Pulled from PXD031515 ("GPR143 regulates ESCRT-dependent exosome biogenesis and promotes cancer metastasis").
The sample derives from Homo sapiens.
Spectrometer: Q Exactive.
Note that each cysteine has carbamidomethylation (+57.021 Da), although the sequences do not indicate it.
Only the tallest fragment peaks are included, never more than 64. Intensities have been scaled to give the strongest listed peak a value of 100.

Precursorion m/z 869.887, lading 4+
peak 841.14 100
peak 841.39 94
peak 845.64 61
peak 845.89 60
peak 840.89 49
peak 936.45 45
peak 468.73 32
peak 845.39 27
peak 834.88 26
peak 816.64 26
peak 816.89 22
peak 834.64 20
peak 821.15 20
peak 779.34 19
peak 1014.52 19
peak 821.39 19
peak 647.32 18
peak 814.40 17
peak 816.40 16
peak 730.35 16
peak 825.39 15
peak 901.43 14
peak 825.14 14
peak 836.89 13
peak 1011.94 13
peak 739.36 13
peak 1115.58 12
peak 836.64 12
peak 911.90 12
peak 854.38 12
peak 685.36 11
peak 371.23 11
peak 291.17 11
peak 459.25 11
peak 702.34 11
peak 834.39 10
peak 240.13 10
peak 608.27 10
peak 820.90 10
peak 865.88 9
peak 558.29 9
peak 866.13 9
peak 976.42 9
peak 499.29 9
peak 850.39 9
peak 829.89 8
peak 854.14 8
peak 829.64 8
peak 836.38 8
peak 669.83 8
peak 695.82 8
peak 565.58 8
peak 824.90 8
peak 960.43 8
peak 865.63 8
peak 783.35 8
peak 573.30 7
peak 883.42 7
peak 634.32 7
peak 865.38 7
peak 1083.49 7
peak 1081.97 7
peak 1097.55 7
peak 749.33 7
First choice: KEIQWESLTTS(+79.97)AAEGAHPS(+79.97)PLM(+15.99)PHENPASGK
ID confidence: moderate, 80%
Not ruled out: KEIQWESLTT(+79.97)SAAEGAHPS(+79.97)PLM(+15.99)PHENPASGK - very weak, 20%
The peaks do not settle the modification site.
Source protein: G-protein coupled receptor 143 (GPR143, P51810); Position in protein: 325-355
Labelled peaks for the leading candidate:
240.13 b2-H2O
291.17 y3
371.23 b3
459.25 y5
468.73 y9^2
499.29 b4
558.29 b9^2
565.58 y15^3
573.30 y6
608.27 y17^3
647.32 y12^2
685.36 b5
702.34 y7
730.35 y14-H3PO4^2
779.34 y14^2
814.40 b6
821.39 y8-H2O
834.39 y16-H3PO4^2
845.39 prec-H3PO4^4
845.64 prec-H3PO4^4+i
845.89 prec-H3PO4^4+2i
865.38 prec-H2O^4
865.63 prec-NH3^4
865.88 prec-NH3^4+i
866.13 prec-NH3^4+2i
901.43 b7
911.90 y17^2
936.45 y9
960.43 b17^2
976.42 y18^2
1011.94 y19^2
1014.52 b8
1081.97 y21-H3PO4^2
1083.49 y10
1097.55 b9-H2O
1115.58 b9